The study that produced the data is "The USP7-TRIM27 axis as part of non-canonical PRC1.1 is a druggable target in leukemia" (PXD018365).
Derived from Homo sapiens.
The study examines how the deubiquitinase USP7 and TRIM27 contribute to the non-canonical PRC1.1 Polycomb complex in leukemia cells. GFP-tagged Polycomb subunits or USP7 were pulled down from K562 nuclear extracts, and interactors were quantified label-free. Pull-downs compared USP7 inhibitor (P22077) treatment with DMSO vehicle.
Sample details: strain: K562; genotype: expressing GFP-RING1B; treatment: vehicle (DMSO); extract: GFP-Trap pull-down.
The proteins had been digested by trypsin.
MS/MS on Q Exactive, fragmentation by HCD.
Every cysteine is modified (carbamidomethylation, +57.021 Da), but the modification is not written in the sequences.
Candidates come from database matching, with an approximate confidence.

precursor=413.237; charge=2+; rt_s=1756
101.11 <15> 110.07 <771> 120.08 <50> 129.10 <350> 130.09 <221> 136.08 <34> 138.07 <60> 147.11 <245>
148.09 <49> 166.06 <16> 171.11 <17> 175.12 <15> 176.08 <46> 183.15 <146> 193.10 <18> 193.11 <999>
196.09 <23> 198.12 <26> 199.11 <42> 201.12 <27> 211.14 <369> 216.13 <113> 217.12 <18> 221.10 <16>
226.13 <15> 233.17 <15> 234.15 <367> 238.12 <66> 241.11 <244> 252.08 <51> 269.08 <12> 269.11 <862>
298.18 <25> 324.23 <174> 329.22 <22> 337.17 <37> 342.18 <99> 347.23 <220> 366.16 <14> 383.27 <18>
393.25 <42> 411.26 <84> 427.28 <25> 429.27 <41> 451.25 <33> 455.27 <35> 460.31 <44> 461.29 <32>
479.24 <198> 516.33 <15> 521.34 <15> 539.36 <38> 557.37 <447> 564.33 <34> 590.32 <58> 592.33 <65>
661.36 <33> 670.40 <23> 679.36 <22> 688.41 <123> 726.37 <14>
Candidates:
- HMPLLSK	confident, 99%
Modified residues: none | Theoretical neutral mass: 824.4578 Da | Explained intensity: 74% | Backbone bonds with an ion: 6 of 6 | Taxon: Homo sapiens | Measured neutral mass: 824.459 Da | Order not fixed by the main ion series: none
Assigned peaks:
b2 269.11
immonium H 110.07
y5 557.37
int PL 211.14
y2 234.15
y1-H2O 129.10
y1 147.11
a2 241.11
y1-NH3 130.09
y3 347.23
b4 479.24
int PLL 324.23
int PL-CO 183.15
y6 688.41
y2-H2O 216.13
int MPL 342.18
int PLLS 411.26
b5 592.33
y4 460.31
y5-H2O 539.36
int MPLL 455.27
a5 564.33
a4 451.25
b6-H2O 661.36
int LS 201.12
y6-H2O 670.40
b6 679.36
y3-H2O 329.22
y2-NH3 217.12
immonium K 101.11
b3 366.16